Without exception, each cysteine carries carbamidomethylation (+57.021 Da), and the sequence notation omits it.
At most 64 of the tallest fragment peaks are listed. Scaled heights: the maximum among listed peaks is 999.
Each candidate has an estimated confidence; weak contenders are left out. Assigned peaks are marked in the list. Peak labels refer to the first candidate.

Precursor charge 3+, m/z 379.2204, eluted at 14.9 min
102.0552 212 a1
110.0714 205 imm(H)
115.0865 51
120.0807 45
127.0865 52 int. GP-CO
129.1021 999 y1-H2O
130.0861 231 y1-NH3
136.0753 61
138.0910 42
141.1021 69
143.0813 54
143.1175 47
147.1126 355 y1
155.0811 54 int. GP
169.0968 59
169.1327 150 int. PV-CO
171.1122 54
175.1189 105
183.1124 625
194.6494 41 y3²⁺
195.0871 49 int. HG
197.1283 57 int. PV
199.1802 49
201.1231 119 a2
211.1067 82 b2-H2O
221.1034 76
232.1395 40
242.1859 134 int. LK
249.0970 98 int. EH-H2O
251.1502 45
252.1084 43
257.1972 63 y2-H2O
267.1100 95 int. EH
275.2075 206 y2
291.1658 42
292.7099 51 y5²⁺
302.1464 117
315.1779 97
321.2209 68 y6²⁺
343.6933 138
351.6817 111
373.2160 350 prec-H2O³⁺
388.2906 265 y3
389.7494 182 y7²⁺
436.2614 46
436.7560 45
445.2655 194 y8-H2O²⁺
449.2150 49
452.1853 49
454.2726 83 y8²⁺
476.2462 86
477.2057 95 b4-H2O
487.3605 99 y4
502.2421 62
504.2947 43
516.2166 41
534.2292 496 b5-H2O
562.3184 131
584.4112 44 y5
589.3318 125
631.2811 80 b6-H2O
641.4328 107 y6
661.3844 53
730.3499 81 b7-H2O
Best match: EVEHGPVLKK
Assignment confidence: confident
Modified residues: none; Molecular formula: C51H86N14O15; Calculated mass: 1134.6397 Da; Precursor mass error: -0.3 ppm; Explained intensity: 67%; Cleavages seen: 8 of 9; Precursor neutral mass: 1134.639 Da

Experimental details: Sample from Marchantia polymorpha. Experimental condition: run type: fraction series; material: thallus with rhizoids; pooled conditions: Tak-1, Tak-2, Mpfer-1, Mpmri-1; extract: strong cation exchange fractionation; fraction: SCX fraction 8. Proteins were digested with trypsin. Instrument = Q Exactive Plus; fragmentation = HCD.